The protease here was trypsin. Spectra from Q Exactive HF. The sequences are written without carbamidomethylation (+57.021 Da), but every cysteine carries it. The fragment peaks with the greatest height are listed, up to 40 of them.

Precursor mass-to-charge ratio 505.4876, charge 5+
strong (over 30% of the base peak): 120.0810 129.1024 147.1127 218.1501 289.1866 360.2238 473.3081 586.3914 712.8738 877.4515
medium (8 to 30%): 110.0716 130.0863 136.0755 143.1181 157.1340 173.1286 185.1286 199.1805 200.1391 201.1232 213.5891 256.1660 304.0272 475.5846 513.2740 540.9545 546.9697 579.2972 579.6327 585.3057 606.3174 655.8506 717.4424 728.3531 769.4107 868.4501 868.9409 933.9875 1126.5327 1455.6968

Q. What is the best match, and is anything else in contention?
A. {"GIKPNLEAHHNVNITDLALIAAAK": 0.99}

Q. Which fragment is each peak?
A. 147.1127 -> y1, 218.1501 -> y2, 289.1866 -> y3, 360.2238 -> y4, 473.3081 -> y5, 586.3914 -> y6, 606.3174 -> b11++, 655.8506 -> b12++, 712.8738 -> b13++, 475.5846 -> b13+++, 769.4107 -> b14++, 513.2740 -> b14+++, 877.4515 -> b16++, 585.3057 -> b16+++, 933.9875 -> b17++, 129.1024 -> y1-H2O, 130.0863 -> y1-NH3, 200.1391 -> y2-H2O, 201.1232 -> y2-NH3, 868.4501 -> b16-H2O++, 868.9409 -> b16-NH3++, 143.1181 -> a2, 157.1340 -> internal-LA-CO, 185.1286 -> internal-LA, 256.1660 -> internal-IAA, 110.0716 -> immonium H